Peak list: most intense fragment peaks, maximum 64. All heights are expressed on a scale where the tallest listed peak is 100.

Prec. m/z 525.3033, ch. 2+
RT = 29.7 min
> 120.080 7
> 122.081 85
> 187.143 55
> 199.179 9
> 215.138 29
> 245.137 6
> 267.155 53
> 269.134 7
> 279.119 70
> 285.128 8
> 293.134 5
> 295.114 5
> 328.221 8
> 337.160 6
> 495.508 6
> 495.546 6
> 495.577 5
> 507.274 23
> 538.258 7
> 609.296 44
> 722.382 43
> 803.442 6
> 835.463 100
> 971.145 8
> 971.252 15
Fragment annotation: 538.258 = y4; 609.296 = y5; 722.382 = y6; 835.463 = y7; 215.138 = b2; 328.221 = b3; 187.143 = a2; 120.080 = immonium F
Leading candidate: TILLASFER
Estimated confidence: secure
Chemical formula: C48H80N12O14
Calculated monoisotopic mass: 1048.5917 Da
Cleavages seen: 4 of 8
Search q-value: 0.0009
Source protein: DNA-directed RNA polymerase subunit (SS50377_14760, V6LKV8)
Residues: 1424-1432
Protein's organism: Spironucleus salmonicida
Observed mass: 1048.592 Da

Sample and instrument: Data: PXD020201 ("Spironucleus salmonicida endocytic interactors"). The analysed material came from Spironucleus salmonicida. Recorded for this sample: extract: native anti-HA co-immunoprecipitation eluate. The digestion used trypsin. Which instrument? Orbitrap Fusion Lumos.